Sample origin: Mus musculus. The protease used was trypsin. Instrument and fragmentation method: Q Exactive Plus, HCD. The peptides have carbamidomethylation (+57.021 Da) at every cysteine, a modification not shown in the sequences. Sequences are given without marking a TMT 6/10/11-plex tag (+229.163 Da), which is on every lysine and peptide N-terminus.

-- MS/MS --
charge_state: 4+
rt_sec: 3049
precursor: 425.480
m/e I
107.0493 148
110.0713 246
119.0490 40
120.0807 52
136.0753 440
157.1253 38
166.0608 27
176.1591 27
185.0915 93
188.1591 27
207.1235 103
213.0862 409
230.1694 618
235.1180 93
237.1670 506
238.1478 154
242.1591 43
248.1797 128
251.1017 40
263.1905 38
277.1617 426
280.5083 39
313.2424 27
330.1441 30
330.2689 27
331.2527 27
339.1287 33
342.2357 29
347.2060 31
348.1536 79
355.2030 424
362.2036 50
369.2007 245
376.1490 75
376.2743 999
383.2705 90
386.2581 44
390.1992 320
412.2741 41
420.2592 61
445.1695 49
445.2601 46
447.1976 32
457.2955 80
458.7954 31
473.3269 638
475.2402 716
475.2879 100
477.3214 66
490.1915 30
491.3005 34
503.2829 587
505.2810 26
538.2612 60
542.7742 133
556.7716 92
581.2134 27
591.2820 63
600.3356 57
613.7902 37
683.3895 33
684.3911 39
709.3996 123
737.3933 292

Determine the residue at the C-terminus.
Lysine, K.

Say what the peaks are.
y_1 +K	376.2743
y_2 +P	473.3269
y_2++	237.1670
b_1 +C	390.1992
b_2 +I	503.2829
b_3 +P	600.3356
b_4 +H	737.3933
b_4++	369.2007
b_6++ +PD	475.2402
b_7++ +Y	556.7716
b_8++ +N	613.7902
a_1	362.2036
a_2	475.2879
a_4	709.3996
internal-PD-CO	185.0915
internal-PH-CO	207.1235
internal-PD	213.0862
internal-PH	235.1180
internal-PDY	376.1490
internal-PHPD	447.1976
internal-PDYN	490.1915
H immonium	110.0713
Y immonium	136.0753
intact tag	230.1694

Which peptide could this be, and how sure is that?
CIPHPDYNPK
ID confidence: 99%

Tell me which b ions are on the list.
b1, b2, b3, b4, b6, b7 and b8.

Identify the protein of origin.
Granzyme B(G,H) (Gzmb, P04187), residues 94 to 103.